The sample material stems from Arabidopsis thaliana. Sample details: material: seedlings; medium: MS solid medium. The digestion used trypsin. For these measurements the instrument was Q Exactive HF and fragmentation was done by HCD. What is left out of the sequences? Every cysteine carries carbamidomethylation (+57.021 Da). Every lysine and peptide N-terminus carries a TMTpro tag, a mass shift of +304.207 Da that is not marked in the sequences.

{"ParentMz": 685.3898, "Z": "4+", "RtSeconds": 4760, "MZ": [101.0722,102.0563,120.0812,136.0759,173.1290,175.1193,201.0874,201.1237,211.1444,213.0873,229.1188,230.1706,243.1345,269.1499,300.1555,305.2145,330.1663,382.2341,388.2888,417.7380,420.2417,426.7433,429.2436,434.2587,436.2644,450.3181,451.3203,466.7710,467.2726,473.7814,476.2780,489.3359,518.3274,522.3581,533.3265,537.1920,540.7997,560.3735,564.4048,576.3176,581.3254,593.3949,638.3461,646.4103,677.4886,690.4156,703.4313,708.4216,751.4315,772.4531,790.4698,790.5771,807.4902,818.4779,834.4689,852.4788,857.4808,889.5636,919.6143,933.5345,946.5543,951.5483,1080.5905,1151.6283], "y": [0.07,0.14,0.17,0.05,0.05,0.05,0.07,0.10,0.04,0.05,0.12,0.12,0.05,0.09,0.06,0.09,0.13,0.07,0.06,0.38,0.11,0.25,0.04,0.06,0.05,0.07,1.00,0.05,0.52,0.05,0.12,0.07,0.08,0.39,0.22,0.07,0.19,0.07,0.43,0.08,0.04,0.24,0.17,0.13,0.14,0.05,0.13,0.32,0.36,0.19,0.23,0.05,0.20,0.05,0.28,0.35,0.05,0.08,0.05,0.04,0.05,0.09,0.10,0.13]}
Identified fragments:
* 101.07 = imm. Q
* 102.06 = imm. E
* 305.21 = tag ion
* 420.24 = b1
* 451.32 = y1
* 533.33 = b2
* 564.40 = y2
* 646.41 = b3
* 677.49 = y3
* 703.43 = b4
* 772.45 = b5-18
* 790.47 = b5
* 790.58 = y4
* 852.48 = y12-18^2
* 919.61 = y5
* 946.55 = b7
Call: DILGSVGAETEDSQIELLLK 99%
Theoretical neutral mass: 2737.5246 Da
Mass error: +2.0 ppm
Bonds covered: 11 of 19
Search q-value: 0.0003
Neutral mass: 2737.530 Da
Order not fixed by the main ion series: V6-G7, A8-I15